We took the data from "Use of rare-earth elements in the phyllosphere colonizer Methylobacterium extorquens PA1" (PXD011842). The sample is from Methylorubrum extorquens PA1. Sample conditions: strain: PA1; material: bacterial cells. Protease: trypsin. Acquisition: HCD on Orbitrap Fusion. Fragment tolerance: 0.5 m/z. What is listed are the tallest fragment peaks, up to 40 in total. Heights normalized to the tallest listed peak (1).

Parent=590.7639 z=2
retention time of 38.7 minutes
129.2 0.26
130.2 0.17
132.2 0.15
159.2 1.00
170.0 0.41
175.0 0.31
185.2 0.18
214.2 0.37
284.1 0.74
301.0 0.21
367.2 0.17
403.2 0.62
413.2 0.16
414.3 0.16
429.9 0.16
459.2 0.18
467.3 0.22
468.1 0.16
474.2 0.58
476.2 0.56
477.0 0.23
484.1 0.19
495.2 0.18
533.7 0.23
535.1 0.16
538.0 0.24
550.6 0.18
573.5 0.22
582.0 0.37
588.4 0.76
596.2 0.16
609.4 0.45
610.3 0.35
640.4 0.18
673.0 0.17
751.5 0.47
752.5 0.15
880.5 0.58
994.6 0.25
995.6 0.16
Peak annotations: 175.0 [y1], 403.2 [y3], 474.2 [y4], 588.4 [y5], 751.5 [y6], 880.5 [y7], 994.6 [y8], 301.0 [b2], 284.1 [b2-NH3], 413.2 [b3-NH3], 582.0 [precursor-H2O++], 752.5 [y6 isotope], 995.6 [y8 isotope]
Putative IDs:
1. WNEYNAPMR (prob. 99%)
Modifications: none; Chemical formula: C52H73N15O15S; Mass error: +0.1 ppm; Cleavages seen: 7 of 8